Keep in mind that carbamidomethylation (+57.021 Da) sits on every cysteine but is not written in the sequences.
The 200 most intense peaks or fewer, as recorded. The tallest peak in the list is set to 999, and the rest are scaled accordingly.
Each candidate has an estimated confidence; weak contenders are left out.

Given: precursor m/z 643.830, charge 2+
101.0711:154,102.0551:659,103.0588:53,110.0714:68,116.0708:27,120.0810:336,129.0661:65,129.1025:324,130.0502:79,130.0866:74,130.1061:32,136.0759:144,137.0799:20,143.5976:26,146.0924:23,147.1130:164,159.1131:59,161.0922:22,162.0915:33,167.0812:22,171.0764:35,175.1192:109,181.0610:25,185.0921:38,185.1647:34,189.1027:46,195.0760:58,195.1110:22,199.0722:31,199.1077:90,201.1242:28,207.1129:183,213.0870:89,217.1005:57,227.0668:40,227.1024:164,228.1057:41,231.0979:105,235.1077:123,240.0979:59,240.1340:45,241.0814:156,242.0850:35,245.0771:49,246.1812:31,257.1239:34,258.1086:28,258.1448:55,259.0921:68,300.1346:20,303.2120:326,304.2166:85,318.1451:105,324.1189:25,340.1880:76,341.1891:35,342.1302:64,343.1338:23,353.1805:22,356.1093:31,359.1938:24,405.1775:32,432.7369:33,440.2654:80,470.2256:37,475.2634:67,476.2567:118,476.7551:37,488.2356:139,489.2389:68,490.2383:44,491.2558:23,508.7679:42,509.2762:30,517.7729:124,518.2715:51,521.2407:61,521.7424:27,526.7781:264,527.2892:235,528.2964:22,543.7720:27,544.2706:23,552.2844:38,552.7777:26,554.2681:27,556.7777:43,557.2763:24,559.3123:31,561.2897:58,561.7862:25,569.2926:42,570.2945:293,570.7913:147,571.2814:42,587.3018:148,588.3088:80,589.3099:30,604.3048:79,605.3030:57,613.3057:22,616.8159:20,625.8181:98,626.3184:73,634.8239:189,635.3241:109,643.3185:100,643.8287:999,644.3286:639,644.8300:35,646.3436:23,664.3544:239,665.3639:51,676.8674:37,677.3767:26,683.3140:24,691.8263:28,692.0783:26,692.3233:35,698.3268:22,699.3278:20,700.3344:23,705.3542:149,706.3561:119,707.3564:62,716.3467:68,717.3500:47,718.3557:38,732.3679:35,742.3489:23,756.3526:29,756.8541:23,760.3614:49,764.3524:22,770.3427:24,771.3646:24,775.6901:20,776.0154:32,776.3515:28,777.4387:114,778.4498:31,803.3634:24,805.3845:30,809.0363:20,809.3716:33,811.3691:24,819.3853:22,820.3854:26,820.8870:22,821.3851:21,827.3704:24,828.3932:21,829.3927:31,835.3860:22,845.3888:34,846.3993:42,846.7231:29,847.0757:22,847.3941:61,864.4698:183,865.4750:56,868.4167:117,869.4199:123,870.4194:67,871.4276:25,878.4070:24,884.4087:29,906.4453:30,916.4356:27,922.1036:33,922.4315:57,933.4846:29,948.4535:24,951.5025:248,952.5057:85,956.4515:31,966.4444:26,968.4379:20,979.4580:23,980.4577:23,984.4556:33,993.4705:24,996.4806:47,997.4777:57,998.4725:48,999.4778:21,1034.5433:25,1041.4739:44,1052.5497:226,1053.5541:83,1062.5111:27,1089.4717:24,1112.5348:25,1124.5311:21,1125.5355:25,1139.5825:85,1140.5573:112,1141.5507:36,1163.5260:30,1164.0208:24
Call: FSTSSLHSHGVK, 99%
Modified residues: none
Elemental formula: C56H87N17O18
Monoisotopic mass: 1285.6415 Da
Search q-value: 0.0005
Precursor neutral mass: 1285.645 Da
Cleavage: one end was not made by the enzyme
Order not shown by the fragments: none
What each peak is: 110.0714: immonium H | 120.0810: immonium F | 129.1025: y1-18 | 130.0866: y1-17 | 130.1061: y1-18 isotope | 147.1130: y1 | 201.1242: internal SL | 207.1129: a2 | 217.1005: b2-18 | 235.1077: b2 | 246.1812: y2 | 318.1451: b3-18 | 405.1775: b4-18 | 432.7369: y8^2 | 440.2654: y4 | 476.2567: y9^2 | 476.7551: y9^2 isotope | 517.7729: y10-18^2 | 518.2715: y10-18^2 isotope | 521.2407: b10^2 | 521.7424: b10^2 isotope | 526.7781: y10^2 | 527.2892: y5 | 528.2964: y5 isotope | 561.2897: y11-18^2 | 561.7862: y11-18^2 isotope | 570.2945: y11^2 | 570.7913: y11^2 isotope | 634.8239: parent-18^2 | 635.3241: parent-18^2 isotope | 643.8287: parent^2 | 644.3286: parent^2 isotope | 644.8300: parent^2 2nd isotope | 646.3436: y6-18 | 664.3544: y6 | 665.3639: y6 isotope | 732.3679: a7 | 742.3489: b7-18 | 760.3614: b7 | 777.4387: y7 | 829.3927: b8-18 | 847.3941: b8 | 864.4698: y8 | 865.4750: y8 isotope | 933.4846: y9-18 | 951.5025: y9 | 952.5057: y9 isotope | 966.4444: b9-18 | 984.4556: b9 | 1034.5433: y10-18 | 1041.4739: b10 | 1052.5497: y10 | 1053.5541: y10 isotope | 1139.5825: y11

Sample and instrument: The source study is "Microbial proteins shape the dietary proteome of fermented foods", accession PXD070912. Sample conditions: material: tempeh; extract: SDS lysate, S-Trap tryptic peptides. The peptides come from proteins digested with trypsin. Instrument: Orbitrap Exploris 480 (fragmentation by HCD).